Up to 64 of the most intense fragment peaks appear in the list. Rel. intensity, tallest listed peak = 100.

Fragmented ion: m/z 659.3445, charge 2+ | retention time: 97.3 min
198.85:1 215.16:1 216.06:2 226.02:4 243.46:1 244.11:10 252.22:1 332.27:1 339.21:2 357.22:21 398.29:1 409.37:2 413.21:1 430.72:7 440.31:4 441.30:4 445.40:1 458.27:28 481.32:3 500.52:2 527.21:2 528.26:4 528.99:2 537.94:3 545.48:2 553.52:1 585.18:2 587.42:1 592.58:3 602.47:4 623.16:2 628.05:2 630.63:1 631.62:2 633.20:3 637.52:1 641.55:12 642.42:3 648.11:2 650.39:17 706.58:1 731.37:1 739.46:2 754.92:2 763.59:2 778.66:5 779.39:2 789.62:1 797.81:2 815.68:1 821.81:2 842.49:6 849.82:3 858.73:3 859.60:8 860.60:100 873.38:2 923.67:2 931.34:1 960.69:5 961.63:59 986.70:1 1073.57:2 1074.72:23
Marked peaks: y7 at 860.60, y8 at 961.63, b4 at 458.27, y9 at 1074.72, b3 at 357.22, parent-H2O++ at 650.39, b2 at 244.11, y7-H2O at 842.49, y10++ at 602.47, b4-NH3 at 441.30, b4-H2O at 440.31, b2-H2O at 226.02, y8++ at 481.32, y4 at 592.58, y9++ at 537.94, y6 at 763.59
Peptide call: NEITPGNFIFR[+10.0083]
ID confidence: near certain
Other possibilities: -
PTMs: a heavy SILAC label on R11
Calculated mass: 1316.6753 Da
Precursor error: -0.6 ppm
Bond coverage: 6 of 10
Protein match: Glycine--tRNA ligase (glyQS, A6QHA8)
Residues: 207-217
Neutral mass: 1316.674 Da
Residues whose order the peaks leave open: G6-N7, F8-R11

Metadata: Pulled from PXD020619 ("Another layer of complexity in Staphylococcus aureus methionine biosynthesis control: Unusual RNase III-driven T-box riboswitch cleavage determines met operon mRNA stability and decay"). Derived from Staphylococcus aureus subsp. aureus str. Newman. The peptides result from digestion with trypsin. Peptides were fragmented with CID. Expect fragment mass errors of up to 0.5 m/z.